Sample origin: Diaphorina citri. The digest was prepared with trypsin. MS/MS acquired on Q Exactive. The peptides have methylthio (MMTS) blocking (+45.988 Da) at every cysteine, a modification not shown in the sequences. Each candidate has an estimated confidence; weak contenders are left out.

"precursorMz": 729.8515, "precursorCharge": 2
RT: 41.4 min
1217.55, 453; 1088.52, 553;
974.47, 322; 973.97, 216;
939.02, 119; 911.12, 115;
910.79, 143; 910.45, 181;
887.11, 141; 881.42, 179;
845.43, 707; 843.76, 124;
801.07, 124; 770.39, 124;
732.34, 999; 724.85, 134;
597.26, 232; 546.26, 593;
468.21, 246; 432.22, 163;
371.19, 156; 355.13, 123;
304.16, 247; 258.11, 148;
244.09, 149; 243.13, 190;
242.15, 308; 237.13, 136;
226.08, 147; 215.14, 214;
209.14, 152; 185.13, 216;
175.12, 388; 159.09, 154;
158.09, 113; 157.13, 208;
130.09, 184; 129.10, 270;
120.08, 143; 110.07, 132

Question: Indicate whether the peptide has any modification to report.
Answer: Negative.

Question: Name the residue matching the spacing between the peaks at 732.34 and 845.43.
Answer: The distance between the peaks is 113.09, which fits the residue mass of leucine or isoleucine (L/I), 113.08.

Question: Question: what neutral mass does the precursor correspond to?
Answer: The neutral mass is 1457.688 Da, from (m/z − 1.00728) × 2.

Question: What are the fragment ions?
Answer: 175.12 (y1 +R) | 304.16 (y2 +E) | 432.22 (y3 +Q) | 546.26 (y4 +N) | 732.34 (y5 +W) | 845.43 (y6 +L) | 974.47 (y7 +E) | 1088.52 (y8 +N) | 1217.55 (y9 +E) | 242.15 (b3 +GAI) | 371.19 (b4 +E) | 158.09 (y1-NH3) | 468.21 (b5-NH3) | 597.26 (b6-NH3) | 157.13 (int(AI-CO)) | 185.13 (int(AI)) | 215.14 (int(IE-CO)) | 226.08 (int(EN-H2O)) | 243.13 (int(IE)) | 244.09 (int(EN)) | 258.11 (int(QE)) | 159.09 (immonium W)

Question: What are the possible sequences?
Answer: GAIENELWNQER [confident]

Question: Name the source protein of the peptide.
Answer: ATP synthase subunit b (Q0PXW9), residues 147 to 158 (not unique: other genes encoding it, 1).

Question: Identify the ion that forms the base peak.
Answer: What appears at m/z 732.34 is y5, namely the last 5 residues (WNQER), charge 1+.

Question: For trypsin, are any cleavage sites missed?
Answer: No missed cleavages.

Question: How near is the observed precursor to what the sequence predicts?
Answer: The error is -1.0 ppm, given a calculated m/z of 729.8522.